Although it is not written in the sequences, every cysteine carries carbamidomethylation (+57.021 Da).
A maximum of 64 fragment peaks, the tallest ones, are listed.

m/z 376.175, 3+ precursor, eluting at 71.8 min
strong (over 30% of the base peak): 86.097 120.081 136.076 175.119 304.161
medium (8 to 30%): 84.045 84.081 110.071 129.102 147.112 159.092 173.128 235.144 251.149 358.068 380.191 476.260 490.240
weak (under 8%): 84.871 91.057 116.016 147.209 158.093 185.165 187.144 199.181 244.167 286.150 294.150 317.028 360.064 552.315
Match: LHECPWER - 0.99
PTMs: only the fixed ones; Formula: C49H71N15O14S; Monoisotopic mass: 1125.5026 Da; Share of listed intensity explained: 52%; Bonds covered: 6 of 7; Source protein: Pyruvate carboxylase 1 (pyc-1, O17732); Residues: 615-622; Species: Caenorhabditis elegans; Peptide ends: one end was not made by the enzyme
Interpreted peaks:
imm(L/I): 86.097
y(2): 304.161
y(1): 175.119
imm(H): 110.071
b(2): 251.149
y(3): 490.240
imm(W): 159.092
b(3): 380.191
imm(E-18): 84.045
y(2)-18: 286.150
y(1)-17: 158.093
y(4)^2+: 294.150

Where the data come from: The sample was prepared from Caenorhabditis elegans. The sample: material: whole animals, neuronal proteins labelled by TurboID; genotype: pkc-1(nj3) loss of function; pan-neuronal TurboID; time: young adult; extract: streptavidin-enriched proteins, total peptides. Proteins were digested with trypsin. The measurements used Q Exactive HF as the mass spectrometer and HCD for fragmentation.